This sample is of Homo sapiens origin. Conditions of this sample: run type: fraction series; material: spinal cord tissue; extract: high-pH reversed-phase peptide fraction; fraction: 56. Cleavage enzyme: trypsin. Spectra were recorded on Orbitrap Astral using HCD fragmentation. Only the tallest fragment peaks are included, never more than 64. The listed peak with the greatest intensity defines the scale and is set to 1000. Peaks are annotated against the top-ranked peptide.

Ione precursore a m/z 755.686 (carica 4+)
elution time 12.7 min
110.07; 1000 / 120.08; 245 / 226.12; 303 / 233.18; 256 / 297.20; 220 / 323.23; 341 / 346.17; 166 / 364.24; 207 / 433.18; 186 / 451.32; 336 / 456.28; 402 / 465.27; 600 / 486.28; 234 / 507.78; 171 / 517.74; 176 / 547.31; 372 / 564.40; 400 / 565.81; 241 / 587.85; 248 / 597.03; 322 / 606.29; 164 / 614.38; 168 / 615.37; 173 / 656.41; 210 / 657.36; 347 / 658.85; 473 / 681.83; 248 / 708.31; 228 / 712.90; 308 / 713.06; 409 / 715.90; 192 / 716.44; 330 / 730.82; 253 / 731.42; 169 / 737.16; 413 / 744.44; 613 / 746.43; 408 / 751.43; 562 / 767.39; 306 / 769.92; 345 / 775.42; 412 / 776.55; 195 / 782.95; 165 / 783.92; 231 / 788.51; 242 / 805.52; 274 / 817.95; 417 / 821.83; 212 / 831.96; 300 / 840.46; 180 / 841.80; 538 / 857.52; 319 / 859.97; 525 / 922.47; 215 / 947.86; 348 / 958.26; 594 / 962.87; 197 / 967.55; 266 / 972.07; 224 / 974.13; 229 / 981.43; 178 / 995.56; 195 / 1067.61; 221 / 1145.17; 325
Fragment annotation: y1 +K(tmtpro) 451.32; y2 +L 564.40; y8++ 614.38; b3 +(tmtpro)-TLH 656.41; b6++ +TTA 465.27; b8++ +SN 565.81; b9++ +W 658.85; b11++ +LH 783.92; b12++ +L 840.46; b6-H2O++ 456.28; b11-NH3++ 775.42; b12-NH3++ 831.96; prec-NH3++++ 751.43; imm(H) 110.07
Possible identities:
1. (tmtpro)-TLHTTASNWLHLIPQTLSHLK(tmtpro) - confident
Molecular formula: C126[13C]14H225N33[15N]4O36
Calculated monoisotopic mass: 3018.7264 Da
Share of listed intensity explained: 28%
Cleavages seen: 9 of 20
Protein match: Cytoplasmic dynein 1 heavy chain 1 (DYNC1H1, Q14204)
Residues: 4379-4399
Protein's organism: Homo sapiens
Neutral mass: 3018.715 Da